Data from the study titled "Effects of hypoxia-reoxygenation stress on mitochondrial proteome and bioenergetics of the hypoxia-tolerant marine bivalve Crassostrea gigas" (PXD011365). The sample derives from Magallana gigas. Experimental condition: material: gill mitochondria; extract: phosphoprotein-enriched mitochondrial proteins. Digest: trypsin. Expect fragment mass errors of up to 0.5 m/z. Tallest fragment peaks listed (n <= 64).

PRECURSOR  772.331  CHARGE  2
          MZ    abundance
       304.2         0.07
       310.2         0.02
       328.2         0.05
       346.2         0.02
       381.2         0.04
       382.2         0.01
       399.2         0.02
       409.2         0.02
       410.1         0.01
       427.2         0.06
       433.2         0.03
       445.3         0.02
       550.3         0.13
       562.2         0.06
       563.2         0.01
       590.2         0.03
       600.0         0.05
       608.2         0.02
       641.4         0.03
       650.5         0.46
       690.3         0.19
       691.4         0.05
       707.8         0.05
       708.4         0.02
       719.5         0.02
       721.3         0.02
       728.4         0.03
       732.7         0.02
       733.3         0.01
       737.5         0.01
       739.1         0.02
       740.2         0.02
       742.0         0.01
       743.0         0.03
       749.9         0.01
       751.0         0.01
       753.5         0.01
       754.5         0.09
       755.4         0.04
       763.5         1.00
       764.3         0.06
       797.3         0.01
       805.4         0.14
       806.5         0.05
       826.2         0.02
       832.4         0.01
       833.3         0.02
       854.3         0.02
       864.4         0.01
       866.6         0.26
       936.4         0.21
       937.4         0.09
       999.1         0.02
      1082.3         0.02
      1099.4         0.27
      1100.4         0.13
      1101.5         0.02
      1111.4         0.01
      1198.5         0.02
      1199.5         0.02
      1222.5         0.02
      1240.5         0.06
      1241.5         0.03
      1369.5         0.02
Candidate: EDTVYMDKEEER - very high, 99%
PTMs: none | Chemical formula: C63H98N16O27S | Matched intensity: 78% | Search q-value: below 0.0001 | Neutral mass: 1542.647 Da
Annotation: 304.2 = y2, 433.2 = y3, 562.2 = y4, 690.3 = y5, 805.4 = y6, 936.4 = y7, 1099.4 = y8, 550.3 = y8++, 1198.5 = y9, 600.0 = y9++, 650.5 = y10++, 707.8 = y11++, 346.2 = b3, 608.2 = b5, 739.1 = b6, 854.3 = b7, 1111.4 = b9, 1240.5 = b10, 1369.5 = b11, 641.4 = y10-H2O++, 328.2 = b3-H2O, 427.2 = b4-H2O, 590.2 = b5-H2O, 1222.5 = b10-H2O, 763.5 = precursor-H2O++, 563.2 = y4 M+1, 691.4 = y5 M+1, 806.5 = y6 M+1, 937.4 = y7 M+1, 1100.4 = y8 M+1, 1199.5 = y9 M+1, 1241.5 = b10 M+1